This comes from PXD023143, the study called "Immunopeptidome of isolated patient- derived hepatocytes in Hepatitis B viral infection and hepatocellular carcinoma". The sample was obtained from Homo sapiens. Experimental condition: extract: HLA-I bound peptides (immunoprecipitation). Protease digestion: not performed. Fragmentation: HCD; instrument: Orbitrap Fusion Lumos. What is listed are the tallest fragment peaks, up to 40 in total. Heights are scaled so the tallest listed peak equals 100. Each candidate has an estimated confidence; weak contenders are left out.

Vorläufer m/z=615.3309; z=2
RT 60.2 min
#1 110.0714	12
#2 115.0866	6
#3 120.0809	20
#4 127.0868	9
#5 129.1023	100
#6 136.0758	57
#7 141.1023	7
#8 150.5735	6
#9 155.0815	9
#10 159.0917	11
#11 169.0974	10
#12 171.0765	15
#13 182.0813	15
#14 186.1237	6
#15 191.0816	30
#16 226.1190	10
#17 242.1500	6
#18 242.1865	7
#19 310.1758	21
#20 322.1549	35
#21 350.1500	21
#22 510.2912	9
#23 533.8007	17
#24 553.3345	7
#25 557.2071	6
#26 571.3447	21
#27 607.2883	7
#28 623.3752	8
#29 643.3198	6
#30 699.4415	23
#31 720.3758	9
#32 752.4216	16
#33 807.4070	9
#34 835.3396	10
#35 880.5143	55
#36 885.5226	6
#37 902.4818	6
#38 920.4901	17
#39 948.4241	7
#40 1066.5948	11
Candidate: YWKELSLKY
Confidence in the match: firm
Modifications: none
Theoretical neutral mass: 1228.6492 Da
Precursor mass error: -1.6 ppm
Intensity explained: 50%
Backbone bonds with an ion: 8 of 8
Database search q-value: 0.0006
Taxon: Homo sapiens
Neutral mass: 1228.647 Da
Assigned peaks: 136.0758 [immonium Y], 159.0917 [immonium W], 182.0813 [y1], 242.1865 [internal-LK], 310.1758 [y2], 322.1549 [a2], 350.1500 [b2], 510.2912 [y4], 533.8007 [y8++], 607.2883 [b4], 623.3752 [y5], 720.3758 [b5], 752.4216 [y6], 807.4070 [b6], 880.5143 [y7], 902.4818 [b7-H2O], 920.4901 [b7], 1066.5948 [y8]